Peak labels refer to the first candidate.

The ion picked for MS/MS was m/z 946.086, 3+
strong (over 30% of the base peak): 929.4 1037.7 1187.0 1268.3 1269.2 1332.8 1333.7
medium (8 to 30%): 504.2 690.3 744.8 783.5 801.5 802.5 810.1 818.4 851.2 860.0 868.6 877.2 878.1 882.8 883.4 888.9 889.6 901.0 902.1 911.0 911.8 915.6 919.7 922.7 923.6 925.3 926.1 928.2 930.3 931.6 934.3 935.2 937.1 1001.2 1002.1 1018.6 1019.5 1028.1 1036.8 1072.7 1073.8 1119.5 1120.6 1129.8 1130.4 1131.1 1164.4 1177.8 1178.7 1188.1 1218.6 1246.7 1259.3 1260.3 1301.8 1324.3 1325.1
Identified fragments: 504.2: y4, 690.3: y6, 818.4: y7, 1018.6: y9, 1119.5: y10, 1218.6: y11, 1036.8: y19++, 1072.7: y20++, 1129.8: y21++, 1268.3: y23++, 1332.8: y24++, 810.1: b15++, 929.4: y8-H2O, 930.3: y8-H2O isotope, 1019.5: y9 isotope, 1120.6: y10 isotope
Likeliest peptide: ATEYNNAAEAFAAQLVTAEQSVEDLK, carrying an iron(III) ion in place of three protons (+52.911 Da) at an undetermined site
Reliability: 90%
Other contenders: -
Protein match: PspA protein (pspA, P9WHP5)
Species: Mycobacterium tuberculosis
Precursor neutral mass: 2835.236 Da

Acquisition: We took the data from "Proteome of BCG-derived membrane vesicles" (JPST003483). Sample: Mycobacterium tuberculosis variant bovis BCG. Enzyme used for proteolysis: trypsin. The spectra were recorded on LTQ Orbitrap Velos Pro. Expect fragment mass errors of up to 0.5 m/z.